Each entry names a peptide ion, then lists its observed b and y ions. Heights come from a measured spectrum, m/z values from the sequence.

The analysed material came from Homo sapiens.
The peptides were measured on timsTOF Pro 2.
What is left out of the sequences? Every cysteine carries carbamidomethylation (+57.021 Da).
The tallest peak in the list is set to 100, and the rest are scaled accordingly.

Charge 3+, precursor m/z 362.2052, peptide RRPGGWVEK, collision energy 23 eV
262.656	100	b5++
276.155	100	y2
313.210	73	b2
355.696	35	b6++
405.230	38	b7++
469.751	36	b8++
524.305	35	b5
710.385	73	b6
809.453	46	b7

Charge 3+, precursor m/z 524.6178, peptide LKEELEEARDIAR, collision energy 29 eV
242.186	36	b2
246.156	22	y2
351.206	41	y6++
359.240	22	y3
415.728	27	y7++
474.267	23	y4
480.249	74	y8++
500.271	26	b4
536.791	40	y9++
601.312	100	y10++
607.307	15	b10++
630.368	16	y5
665.833	85	y11++
729.881	35	y12++
942.478	13	b8

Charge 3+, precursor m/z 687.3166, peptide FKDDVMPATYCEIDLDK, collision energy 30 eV
262.140	13	y2
375.224	12	y3
391.198	60	b3
417.197	98	b7++
446.708	95	y7++
452.715	95	b8++
490.251	33	y4
503.239	16	b9++
528.239	100	y8++
578.763	29	y9++
603.335	78	y5
605.293	32	b5
662.808	71	y11++
728.328	35	y12++
732.377	41	y6
736.333	66	b6
835.376	43	y14++
892.408	93	y7
904.423	50	b8
1005.471	49	b9
1055.471	52	y8
1156.519	29	y9
1227.556	52	y10
1324.609	30	y11

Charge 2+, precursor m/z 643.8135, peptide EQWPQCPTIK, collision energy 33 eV
258.108	52	b2
361.245	61	y3
444.188	10	b3
458.297	57	y4
618.328	100	y5
669.299	12	b5
746.387	10	y6
843.439	84	y7
1029.519	52	y8

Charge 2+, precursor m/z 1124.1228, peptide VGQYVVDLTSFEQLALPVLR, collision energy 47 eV
285.156	85	b3
288.203	60	y2
448.219	54	b4
484.324	100	y4
547.287	29	b5
597.408	49	y5
646.356	22	b6
668.445	41	y6
781.529	68	y7
874.467	54	b8
909.588	24	y8
975.515	11	b9
1038.631	25	y9
1185.699	13	y10
1272.731	27	y11
1338.658	25	b12
1373.779	11	y12
1466.716	12	b13
1486.863	48	y13
1579.800	12	b14
1650.837	26	b15

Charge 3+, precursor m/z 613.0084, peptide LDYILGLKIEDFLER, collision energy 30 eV
175.119	31	y1
392.182	42	b3
417.246	29	y3
525.285	87	y8++
564.314	27	y4
581.827	11	y9++
610.338	42	y10++
666.880	73	y11++
679.341	40	y5
723.422	49	y12++
804.953	59	y13++
808.384	100	y6
862.467	74	y14++
916.550	28	b8
921.468	43	y7
1049.563	28	y8
1219.668	28	y10

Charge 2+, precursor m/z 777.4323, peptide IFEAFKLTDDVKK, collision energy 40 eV
261.160	66	b2
275.208	11	y2
374.276	86	y3
390.202	52	b3
461.239	100	b4
489.303	62	y4
604.330	55	y5
608.308	41	b5
705.378	43	y6
736.403	12	b6
818.462	23	y7
849.487	12	b7
946.557	24	y8
950.535	52	b8
1065.562	22	b9
1093.625	14	y9
1164.662	52	y10
1180.589	46	b10
1279.657	13	b11
1293.705	55	y11
1407.752	24	b12
1440.773	23	y12

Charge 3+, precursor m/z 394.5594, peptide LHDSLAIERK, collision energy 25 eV
251.150	71	b2
303.214	17	y2
365.235	74	y6++
432.257	97	y3
545.341	97	y4
566.293	100	b5
616.378	40	y5

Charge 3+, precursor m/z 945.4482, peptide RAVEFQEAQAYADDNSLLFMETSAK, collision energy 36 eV
218.150	54	y2
305.182	31	y3
327.214	7	b3
406.230	19	y4
430.717	36	b7++
456.257	49	b4
466.235	100	b8++
520.278	34	y9++
530.265	49	b9++
535.272	36	y5
565.783	74	b10++
603.325	17	b5
647.315	34	b11++
666.313	32	y6
682.833	33	b12++
731.383	25	b6
771.361	16	y14++
797.860	19	b14++
813.381	36	y7
852.893	34	y15++
854.882	30	b15++
860.426	16	b7
888.411	59	y16++
898.398	26	b16++
926.465	25	y8
931.463	17	b8
952.441	7	y17++
954.940	56	b17++
987.959	8	y18++
1011.482	33	b18++
1039.549	8	y9
1059.522	37	b9
1085.016	7	b19++
1116.510	26	y20++
1126.581	7	y10
1130.559	59	b10
1215.057	40	b21++
1240.624	25	y11
1265.581	23	b22++
1293.622	17	b11
1339.618	8	y24++
1355.651	16	y12
1364.659	7	b12
1470.678	28	y13
1541.715	34	y14